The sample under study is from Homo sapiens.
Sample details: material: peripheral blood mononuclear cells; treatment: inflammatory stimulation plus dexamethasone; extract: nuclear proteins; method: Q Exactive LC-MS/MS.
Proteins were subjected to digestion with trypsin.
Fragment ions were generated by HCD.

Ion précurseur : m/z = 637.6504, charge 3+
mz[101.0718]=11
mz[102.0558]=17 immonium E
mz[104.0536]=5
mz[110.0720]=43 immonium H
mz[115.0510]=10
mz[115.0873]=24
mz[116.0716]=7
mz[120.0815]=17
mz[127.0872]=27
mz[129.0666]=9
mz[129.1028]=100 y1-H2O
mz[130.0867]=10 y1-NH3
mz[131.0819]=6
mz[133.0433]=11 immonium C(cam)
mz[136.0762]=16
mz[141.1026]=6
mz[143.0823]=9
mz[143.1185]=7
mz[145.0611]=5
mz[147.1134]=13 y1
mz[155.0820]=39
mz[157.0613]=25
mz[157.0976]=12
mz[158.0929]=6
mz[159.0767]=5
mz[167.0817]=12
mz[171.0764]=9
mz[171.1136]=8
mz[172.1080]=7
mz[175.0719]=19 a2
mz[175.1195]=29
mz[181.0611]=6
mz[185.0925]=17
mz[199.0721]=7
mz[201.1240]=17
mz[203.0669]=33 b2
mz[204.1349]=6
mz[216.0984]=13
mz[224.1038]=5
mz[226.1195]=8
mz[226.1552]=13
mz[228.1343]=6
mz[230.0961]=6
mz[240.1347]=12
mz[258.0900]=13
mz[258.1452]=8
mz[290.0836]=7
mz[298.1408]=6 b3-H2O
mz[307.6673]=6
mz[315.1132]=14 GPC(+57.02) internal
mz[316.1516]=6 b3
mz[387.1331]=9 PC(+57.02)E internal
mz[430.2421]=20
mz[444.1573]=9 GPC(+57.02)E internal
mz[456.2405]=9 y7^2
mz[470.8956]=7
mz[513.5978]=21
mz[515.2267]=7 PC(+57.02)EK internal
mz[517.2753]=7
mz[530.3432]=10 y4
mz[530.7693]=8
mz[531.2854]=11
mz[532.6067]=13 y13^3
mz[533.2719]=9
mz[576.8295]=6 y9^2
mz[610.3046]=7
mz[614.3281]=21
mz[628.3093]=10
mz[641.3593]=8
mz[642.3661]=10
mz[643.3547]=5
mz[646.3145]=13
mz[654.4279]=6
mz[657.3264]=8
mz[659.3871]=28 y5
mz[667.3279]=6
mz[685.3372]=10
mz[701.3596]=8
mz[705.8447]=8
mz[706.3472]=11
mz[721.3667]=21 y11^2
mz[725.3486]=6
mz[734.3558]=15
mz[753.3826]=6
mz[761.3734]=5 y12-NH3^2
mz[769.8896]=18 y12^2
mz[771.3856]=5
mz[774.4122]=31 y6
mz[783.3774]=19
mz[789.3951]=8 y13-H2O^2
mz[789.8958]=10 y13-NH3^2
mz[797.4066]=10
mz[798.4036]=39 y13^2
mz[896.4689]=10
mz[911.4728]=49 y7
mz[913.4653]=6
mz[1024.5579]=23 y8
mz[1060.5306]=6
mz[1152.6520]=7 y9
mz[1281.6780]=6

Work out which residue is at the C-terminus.
K, that is, lysine.

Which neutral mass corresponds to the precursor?
1909.929 Da = 3 × (m/z − 1.00728).

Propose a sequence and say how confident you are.
SDLGPC(+57.02)EKIHDENLRK
Match probability: 99%
Alternatives: none